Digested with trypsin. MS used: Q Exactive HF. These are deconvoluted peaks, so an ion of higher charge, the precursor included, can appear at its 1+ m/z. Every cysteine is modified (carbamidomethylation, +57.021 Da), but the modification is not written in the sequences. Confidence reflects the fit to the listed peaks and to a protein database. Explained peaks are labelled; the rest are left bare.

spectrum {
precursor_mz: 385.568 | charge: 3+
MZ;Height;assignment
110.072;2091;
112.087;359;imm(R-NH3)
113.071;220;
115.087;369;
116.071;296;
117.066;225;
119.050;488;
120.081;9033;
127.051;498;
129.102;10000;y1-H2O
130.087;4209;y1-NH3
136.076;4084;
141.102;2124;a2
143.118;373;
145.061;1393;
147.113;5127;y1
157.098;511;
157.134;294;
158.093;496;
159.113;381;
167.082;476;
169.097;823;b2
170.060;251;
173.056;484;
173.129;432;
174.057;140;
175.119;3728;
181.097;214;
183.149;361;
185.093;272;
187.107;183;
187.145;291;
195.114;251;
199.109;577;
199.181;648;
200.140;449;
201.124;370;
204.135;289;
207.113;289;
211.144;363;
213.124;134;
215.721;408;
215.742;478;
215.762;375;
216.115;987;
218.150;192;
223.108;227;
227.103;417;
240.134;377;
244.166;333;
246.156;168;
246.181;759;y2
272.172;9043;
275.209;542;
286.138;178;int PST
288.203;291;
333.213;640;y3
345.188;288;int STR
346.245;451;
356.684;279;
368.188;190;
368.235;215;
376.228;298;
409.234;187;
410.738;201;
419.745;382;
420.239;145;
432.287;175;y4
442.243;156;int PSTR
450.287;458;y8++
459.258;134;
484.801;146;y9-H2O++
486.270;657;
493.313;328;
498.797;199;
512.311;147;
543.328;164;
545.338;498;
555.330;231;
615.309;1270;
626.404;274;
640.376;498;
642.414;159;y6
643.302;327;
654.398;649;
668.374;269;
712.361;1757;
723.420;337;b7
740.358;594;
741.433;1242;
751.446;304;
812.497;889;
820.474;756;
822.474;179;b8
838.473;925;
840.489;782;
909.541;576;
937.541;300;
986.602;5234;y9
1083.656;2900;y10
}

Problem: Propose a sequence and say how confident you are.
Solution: APSTRPLVSVK
Confidence: 99%